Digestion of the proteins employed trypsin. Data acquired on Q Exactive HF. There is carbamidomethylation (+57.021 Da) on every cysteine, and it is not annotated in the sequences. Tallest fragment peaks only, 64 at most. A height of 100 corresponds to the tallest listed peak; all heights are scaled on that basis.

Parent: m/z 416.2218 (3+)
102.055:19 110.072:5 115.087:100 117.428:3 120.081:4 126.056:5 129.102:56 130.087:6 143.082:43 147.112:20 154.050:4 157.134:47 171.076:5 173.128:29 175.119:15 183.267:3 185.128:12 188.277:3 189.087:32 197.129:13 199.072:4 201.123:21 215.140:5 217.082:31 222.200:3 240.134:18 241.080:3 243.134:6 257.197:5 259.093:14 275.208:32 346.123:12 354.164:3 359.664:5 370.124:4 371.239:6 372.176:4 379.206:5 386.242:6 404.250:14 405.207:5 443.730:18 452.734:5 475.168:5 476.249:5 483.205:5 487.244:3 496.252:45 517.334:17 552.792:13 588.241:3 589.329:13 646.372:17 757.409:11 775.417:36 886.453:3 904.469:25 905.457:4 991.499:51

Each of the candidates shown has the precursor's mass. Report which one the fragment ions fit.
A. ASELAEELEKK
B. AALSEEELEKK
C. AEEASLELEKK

Option B, AALSEEELEKK. b and y ions matched to peaks: 6 for A, 12 for B and 5 for C.

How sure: near certain, 99%
Fragment assignments: E immonium at 102.055; a2 at 115.087; y1-H2O at 129.102; y1-NH3 at 130.087; b2 at 143.082; y1 at 147.112; int(AL-CO) at 157.134; int(LS-CO) at 173.128; int(AL) at 185.128; int(SE-CO) at 189.087; int(SE-H2O) at 199.072; int(LS) at 201.123; int(EL-CO) at 215.140; int(SE) at 217.082; int(EE-H2O) at 241.080; int(EL) at 243.134; y2-H2O at 257.197; int(EE) at 259.093; y2 at 275.208; int(SEE) at 346.123; int(EEL-H2O) at 354.164; int(EEL) at 372.176; y6-H2O²⁺ at 379.206; y3-H2O at 386.242; y3 at 404.250; y7-H2O²⁺ at 443.730; y7²⁺ at 452.734; int(SEEE) at 475.168; y8-H2O²⁺ at 487.244; y8²⁺ at 496.252; y4 at 517.334; y9²⁺ at 552.792; y5 at 646.372; y6-H2O at 757.409; y6 at 775.417; y7-H2O at 886.453; y7 at 904.469; y8 at 991.499